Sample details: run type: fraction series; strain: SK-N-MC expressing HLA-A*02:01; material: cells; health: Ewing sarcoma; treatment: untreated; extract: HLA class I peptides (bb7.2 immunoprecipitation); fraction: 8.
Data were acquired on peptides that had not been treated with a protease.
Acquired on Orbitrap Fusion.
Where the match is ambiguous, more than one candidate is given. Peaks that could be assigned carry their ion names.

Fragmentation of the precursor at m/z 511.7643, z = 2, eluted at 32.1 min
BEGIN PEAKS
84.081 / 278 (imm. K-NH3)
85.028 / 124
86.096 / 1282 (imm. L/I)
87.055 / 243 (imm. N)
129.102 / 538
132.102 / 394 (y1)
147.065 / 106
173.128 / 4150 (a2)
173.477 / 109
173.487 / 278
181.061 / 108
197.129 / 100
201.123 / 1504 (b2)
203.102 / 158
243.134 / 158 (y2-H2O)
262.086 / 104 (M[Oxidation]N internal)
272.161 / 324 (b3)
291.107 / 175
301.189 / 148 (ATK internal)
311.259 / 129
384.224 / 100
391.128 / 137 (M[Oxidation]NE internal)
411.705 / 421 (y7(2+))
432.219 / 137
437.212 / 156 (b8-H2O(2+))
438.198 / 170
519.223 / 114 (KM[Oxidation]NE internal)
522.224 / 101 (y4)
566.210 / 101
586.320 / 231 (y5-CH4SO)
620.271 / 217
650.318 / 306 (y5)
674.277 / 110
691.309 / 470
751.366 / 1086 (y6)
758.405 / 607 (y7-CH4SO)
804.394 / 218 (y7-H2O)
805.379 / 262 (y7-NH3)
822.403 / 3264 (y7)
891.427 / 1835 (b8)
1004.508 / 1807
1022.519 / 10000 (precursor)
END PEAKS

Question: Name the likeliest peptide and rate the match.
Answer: SLATKM[Oxidation]NEL [confident]

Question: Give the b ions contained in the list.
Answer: b2, b3 and b8.

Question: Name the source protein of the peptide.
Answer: HAUS augmin-like complex subunit 7 (HAUS7, Q99871), residues 347 to 355.

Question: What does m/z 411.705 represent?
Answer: m/z 411.705 = y7(2+); the last 7 residues (ATKMNEL), charge 2+.

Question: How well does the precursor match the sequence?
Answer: The mass error is +2.6 ppm, as the calculated m/z is 511.7630.